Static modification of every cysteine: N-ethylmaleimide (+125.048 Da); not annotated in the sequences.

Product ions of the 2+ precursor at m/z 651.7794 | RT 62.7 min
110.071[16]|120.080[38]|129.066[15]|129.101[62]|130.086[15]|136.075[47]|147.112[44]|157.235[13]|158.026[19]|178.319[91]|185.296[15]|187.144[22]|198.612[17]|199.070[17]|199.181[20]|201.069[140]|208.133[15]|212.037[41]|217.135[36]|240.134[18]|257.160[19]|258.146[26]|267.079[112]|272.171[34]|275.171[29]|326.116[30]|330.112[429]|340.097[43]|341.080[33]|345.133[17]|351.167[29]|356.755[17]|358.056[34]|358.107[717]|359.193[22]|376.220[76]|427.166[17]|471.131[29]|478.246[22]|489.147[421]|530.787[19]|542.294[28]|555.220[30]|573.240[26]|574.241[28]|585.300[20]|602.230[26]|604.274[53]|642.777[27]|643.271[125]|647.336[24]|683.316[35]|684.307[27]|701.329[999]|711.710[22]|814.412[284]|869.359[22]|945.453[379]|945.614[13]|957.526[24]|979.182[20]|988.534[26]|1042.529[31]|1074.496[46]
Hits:
1. CEMLPCTQK - almost certain
Formula: C54H87N13O18S3
Precursor error: -0.9 ppm
Explained intensity: 81%
Measured neutral mass: 1301.544 Da
Termini: one end was not made by the enzyme
Ions assigned: y1 (147.112) | y2 (275.171) | y3 (376.220) | y4 (604.274) | y5 (701.329) | y5 2+ (351.167) | y6 (814.412) | y7 (945.453) | y8 (1074.496) | b2 (358.107) | b3 (489.147) | b4 (602.230) | y1-H2O (129.101) | y1-NH3 (130.086) | y2-H2O (257.160) | y2-NH3 (258.146) | y3-NH3 (359.193) | y5-H2O (683.316) | y5-NH3 (684.307) | b2-H2O (340.097) | b3-H2O (471.131) | a1 (201.069) | a2 (330.112) | p-H2O 2+ (642.777) | p-NH3 2+ (643.271) | int PC (326.116) | int PCT (427.166) | int PCTQ (555.220)

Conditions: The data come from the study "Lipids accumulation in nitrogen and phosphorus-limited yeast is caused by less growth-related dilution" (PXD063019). The study's record names Yarrowia lipolytica and Rhodotorula toruloides. Sample details: strain: IFO0880; material: cells; method: label-free data-dependent acquisition, Orbitrap Fusion Lumos. Enzyme: trypsin. Spectra were acquired by HCD fragmentation.